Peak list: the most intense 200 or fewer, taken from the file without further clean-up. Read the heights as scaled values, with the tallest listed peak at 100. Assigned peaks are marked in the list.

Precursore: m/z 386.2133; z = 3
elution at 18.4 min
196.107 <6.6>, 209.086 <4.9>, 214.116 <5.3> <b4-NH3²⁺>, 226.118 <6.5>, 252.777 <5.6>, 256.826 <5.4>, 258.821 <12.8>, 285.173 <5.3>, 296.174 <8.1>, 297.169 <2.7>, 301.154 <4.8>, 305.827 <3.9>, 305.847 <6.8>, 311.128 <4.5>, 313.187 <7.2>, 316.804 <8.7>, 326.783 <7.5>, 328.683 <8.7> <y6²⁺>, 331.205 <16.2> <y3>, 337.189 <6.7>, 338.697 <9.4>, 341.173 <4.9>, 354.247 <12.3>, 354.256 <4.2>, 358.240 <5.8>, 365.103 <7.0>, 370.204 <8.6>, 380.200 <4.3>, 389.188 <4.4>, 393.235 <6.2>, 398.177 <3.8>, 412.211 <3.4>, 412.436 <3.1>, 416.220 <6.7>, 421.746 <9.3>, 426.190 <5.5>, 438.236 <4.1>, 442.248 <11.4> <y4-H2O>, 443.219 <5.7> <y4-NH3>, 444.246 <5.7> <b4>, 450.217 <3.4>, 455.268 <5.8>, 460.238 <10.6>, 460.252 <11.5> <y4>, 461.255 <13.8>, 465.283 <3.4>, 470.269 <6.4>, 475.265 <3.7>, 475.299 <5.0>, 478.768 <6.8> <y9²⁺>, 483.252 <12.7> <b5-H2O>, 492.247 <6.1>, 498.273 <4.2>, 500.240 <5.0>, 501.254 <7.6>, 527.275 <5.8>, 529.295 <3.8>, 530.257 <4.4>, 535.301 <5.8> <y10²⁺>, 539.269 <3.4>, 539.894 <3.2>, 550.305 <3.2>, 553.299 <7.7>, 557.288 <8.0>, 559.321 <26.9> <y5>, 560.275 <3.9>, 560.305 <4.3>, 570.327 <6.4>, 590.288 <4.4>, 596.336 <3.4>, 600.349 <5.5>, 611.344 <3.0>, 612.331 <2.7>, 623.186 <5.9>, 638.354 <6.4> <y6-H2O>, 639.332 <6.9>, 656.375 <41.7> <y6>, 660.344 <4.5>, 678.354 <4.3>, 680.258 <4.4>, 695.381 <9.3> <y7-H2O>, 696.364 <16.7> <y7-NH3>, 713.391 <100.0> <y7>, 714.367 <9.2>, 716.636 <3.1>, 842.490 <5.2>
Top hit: SIDKGPVEGVR
Assignment confidence: firm, 99%
Close rivals: none close
Mass error: -5.8 ppm; Cleavages seen: 7 of 10; Protein's organism: Caulobacter vibrioides; Observed mass: 1155.618 Da; Peptide ends: one end was not made by the enzyme

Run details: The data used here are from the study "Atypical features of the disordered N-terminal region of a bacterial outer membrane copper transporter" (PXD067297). The material is from Caulobacter vibrioides NA1000. Recorded for this sample: strain: NA1000; medium: PYE. The enzyme used for digestion was trypsin. What were the spectra measured on? timsTOF Pro.